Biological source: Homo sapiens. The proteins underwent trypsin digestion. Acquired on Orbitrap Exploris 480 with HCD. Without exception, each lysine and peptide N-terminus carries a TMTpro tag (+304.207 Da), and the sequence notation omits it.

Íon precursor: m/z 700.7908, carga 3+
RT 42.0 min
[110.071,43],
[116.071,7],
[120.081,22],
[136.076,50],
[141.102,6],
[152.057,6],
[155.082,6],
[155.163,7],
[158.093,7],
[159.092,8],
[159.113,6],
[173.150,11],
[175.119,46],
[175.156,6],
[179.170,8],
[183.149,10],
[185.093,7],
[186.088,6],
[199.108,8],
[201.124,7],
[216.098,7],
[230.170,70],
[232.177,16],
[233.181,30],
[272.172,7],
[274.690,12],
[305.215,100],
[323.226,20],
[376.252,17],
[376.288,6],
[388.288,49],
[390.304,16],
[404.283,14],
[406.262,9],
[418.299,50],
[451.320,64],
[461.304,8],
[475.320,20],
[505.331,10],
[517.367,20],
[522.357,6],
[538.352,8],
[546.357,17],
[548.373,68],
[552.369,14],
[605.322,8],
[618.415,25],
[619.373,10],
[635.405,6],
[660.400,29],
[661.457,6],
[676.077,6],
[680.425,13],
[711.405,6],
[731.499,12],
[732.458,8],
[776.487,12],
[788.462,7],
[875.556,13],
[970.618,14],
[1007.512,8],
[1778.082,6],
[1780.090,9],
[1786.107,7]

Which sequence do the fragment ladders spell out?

Neutral mass 2099.351 Da (precursor m/z 700.7908, 3+).

y series, read from the C-terminus, beginning at water plus a proton (19.018):
y1 451.320: +432.302 = K(+304.21)
y2 552.369: +101.049 = T
y3 680.425: +128.056 = Q
Mass difference, last y ion to MH+: 1419.93 = an open gap

From a start of one proton (1.007), the b ions read from the N-terminal end:
b1 418.299: +417.292 = L/I with the terminal +304.21
b2 517.367: +99.068 = V
b3 618.415: +101.048 = T
b5 776.487: +158.072 = a gap that fits A + S, or G + T (order open)
b6 875.556: +99.069 = V

Between the cleavages of b 875.556 and y 680.425, by the precursor mass: 545.38 = a gap that fits K(+304.21) + L/I (order open)

The steps fix LVT(158.072 Da)V(545.38 Da)QTK, where a mass stands for residues that they leave open. Each L may be isoleucine.

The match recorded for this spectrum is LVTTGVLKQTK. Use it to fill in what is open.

TG weighs 158.069, for the gap of 158.072.
LK(tmtpro) weighs 545.386, for the gap of 545.38.
The peptide's calculated mass is 2099.350 Da.

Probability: 99%
Fragment assignments:
m/z 451.320: y1
m/z 552.369: y2
m/z 680.425: y3
m/z 418.299: b1
m/z 517.367: b2
m/z 618.415: b3
m/z 776.487: b5
m/z 875.556: b6
m/z 970.618: b7-H2O
m/z 390.304: a1
m/z 305.215: whole tag